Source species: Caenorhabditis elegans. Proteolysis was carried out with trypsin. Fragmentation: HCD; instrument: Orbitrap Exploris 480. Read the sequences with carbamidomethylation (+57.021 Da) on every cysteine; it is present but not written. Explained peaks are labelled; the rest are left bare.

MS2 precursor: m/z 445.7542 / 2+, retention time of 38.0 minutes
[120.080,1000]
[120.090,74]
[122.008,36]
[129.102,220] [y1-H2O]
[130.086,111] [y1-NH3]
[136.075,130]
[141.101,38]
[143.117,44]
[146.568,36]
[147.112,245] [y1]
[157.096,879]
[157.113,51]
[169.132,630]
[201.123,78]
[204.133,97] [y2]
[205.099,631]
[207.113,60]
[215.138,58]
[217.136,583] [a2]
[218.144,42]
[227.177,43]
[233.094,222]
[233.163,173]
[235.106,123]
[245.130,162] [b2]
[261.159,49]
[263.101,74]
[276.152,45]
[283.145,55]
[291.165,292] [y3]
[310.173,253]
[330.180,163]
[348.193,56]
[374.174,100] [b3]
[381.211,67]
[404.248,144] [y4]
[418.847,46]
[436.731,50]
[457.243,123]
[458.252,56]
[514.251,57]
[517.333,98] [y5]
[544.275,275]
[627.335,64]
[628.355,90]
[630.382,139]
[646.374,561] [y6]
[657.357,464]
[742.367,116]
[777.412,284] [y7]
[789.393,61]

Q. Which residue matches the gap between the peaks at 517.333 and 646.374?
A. The spacing of 129.041 matches glutamate (E), whose residue mass is 129.043.

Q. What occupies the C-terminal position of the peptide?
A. K, that is, lysine.

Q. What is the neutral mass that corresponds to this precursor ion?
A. 889.494 Da, where the mass equals 2 times (m/z − 1.00728).

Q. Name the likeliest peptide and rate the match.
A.
1) LMELLSGK, confident

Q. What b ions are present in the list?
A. b2 and b3.

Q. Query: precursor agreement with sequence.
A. That is an error of -0.5 ppm, since the calculated m/z is 445.7544.